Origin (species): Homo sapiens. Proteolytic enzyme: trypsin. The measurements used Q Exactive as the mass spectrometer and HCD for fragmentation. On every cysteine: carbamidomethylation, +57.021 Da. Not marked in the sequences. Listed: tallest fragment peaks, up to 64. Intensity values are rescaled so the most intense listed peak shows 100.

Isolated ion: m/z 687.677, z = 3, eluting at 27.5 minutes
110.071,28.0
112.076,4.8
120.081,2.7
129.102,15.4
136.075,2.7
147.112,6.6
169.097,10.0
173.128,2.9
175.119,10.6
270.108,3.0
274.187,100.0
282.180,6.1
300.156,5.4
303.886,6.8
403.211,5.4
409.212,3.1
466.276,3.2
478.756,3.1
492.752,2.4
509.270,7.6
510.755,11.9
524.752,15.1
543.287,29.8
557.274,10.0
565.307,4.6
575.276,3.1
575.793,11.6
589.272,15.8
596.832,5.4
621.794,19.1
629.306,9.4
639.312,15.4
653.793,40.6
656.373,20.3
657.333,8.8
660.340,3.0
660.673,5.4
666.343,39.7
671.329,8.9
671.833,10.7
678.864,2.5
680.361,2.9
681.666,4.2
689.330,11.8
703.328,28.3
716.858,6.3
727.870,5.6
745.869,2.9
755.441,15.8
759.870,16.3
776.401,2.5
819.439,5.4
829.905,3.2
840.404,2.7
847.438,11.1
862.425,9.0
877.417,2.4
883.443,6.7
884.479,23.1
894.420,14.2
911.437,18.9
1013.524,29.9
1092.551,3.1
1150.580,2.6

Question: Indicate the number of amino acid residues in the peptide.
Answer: It has 19 residues.

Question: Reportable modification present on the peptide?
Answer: Yes. Present: oxidation on M1.

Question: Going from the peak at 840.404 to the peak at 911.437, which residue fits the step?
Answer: Peak-to-peak difference 71.033; matches alanine (A), residue mass 71.037.

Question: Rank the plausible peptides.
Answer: M(ox)RVPEGPGAHEEVLPGDVR
Conf.: secure, 99%
Lower-ranked matches: none close

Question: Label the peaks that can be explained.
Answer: Imm-H = 110.071; y1 = 175.119; PGD internal = 270.108; y2 = 274.187; b3 = 403.211; b10++ = 524.752; y5 = 543.287; b5-CH4SO = 565.307; y10++ = 575.793; b11++ = 589.272; b5 = 629.306; b12++ = 653.793; y6 = 656.373; precursor-CH4SO+++ = 666.343; precursor-H2O+++ = 681.666; b13++ = 703.328; y14++ = 716.858; y7 = 755.441; b14++ = 759.870; b8-CH4SO = 776.401; y16++ = 829.905; b8 = 840.404; b9-CH4SO = 847.438; a9 = 883.443; y8 = 884.479; b17++ = 894.420; b9 = 911.437; y9 = 1013.524; y10 = 1150.580

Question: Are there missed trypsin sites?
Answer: 1 missed: after R2.

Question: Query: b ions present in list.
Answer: b3, b5, b8, b9, b10, b11, b12, b13, b14 and b17.

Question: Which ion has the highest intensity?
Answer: The peak at m/z 274.187 belongs to y2, i.e. the last 2 residues (VR), charge 1+.